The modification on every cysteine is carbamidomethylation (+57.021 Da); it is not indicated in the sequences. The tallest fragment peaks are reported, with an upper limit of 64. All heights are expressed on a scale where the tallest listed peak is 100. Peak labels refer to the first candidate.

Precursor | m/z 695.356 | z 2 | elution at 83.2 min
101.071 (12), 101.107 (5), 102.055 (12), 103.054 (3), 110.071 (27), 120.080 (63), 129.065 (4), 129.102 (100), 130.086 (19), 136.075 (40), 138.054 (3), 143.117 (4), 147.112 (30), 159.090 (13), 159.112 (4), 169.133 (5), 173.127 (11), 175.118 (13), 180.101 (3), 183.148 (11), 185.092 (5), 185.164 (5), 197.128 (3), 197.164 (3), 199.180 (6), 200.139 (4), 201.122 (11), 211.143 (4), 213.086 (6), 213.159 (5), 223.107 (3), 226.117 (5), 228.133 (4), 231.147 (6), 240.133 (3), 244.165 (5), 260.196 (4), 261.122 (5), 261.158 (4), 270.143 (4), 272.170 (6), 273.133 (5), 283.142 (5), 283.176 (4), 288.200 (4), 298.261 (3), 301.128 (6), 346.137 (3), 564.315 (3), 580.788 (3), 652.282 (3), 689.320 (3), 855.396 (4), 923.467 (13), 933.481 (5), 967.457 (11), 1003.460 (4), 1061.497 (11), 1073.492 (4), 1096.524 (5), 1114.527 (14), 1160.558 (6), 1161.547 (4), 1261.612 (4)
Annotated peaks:
101.107: a1
102.055: immonium E
120.080: immonium F
129.102: y1-H2O
130.086: y1-NH3
147.112: y1
855.396: b7-H2O
967.457: y9
1073.492: b9
1096.524: y10-H2O
1114.527: y10
1261.612: y11
Best candidate: KFFDTFSEAAVK, probability 0.90
Modified residues: none
Molecular formula: C66H96N14O19
Calculated mass: 1388.6976 Da
Matched intensity: 44%
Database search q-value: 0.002
Protein match: SWAP70 (MEDL_50662, A0A8S3U3N0)
Taxon: Mytilus edulis
Observed mass: 1388.697 Da
Residues the ladder does not order: D4-A9, A10-V11

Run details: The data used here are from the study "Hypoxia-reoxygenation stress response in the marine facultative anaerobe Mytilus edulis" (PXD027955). Organism: Mytilus edulis. Sample details: material: digestive gland mitochondria; extract: phosphoprotein enrichment; treatment: normoxic control. Proteolysis: trypsin. Spectra from Q Exactive.